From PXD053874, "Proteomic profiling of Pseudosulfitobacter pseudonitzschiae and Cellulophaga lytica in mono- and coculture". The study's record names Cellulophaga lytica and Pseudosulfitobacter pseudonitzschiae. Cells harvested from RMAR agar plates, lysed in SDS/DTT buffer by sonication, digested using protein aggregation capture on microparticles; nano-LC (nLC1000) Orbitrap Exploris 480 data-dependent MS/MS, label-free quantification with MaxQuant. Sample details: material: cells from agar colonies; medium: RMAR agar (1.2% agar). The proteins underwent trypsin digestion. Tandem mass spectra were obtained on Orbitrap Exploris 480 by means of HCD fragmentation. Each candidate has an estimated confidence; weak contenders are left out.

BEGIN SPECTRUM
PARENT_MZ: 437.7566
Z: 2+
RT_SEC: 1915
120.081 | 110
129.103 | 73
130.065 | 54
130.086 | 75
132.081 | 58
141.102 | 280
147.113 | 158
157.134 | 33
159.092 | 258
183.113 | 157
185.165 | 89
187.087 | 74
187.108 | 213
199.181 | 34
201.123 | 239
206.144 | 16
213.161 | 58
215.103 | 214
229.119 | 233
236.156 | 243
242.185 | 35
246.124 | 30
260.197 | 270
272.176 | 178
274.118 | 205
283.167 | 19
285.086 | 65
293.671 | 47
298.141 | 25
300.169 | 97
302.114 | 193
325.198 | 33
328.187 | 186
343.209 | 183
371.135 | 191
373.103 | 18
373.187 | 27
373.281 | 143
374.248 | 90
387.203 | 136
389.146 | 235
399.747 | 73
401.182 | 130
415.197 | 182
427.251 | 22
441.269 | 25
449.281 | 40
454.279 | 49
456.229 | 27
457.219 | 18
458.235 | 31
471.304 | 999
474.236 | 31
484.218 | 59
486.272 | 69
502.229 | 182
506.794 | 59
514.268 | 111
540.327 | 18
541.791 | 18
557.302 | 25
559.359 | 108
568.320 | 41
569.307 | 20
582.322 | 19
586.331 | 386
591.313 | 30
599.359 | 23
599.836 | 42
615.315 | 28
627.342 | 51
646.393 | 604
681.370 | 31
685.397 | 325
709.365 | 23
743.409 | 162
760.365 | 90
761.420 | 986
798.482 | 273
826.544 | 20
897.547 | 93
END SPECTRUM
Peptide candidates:
1. LDSWILK 99%
Elemental formula: C42H67N9O11
Monoisotopic mass: 873.4960 Da
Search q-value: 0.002
Protein: Zinc-dependent metalloprotease (Celly_0681, F0RBB3)
Residues: 537-543
Precursor neutral mass: 873.499 Da
Assignments: 147.113 (y1), 260.197 (y2), 373.281 (y3), 559.359 (y4), 646.393 (y5), 761.420 (y6), 229.119 (b2), 502.229 (b4), 615.315 (b5), 129.103 (y1-H2O), 130.086 (y1-NH3), 242.185 (y2-H2O), 743.409 (y6-H2O), 298.141 (b3-H2O), 484.218 (b4-H2O), 201.123 (a2), 474.236 (a4), 371.135 (int(DSW-H2O)), 387.203 (int(SWI)), 389.146 (int(DSW)), 159.092 (immonium W)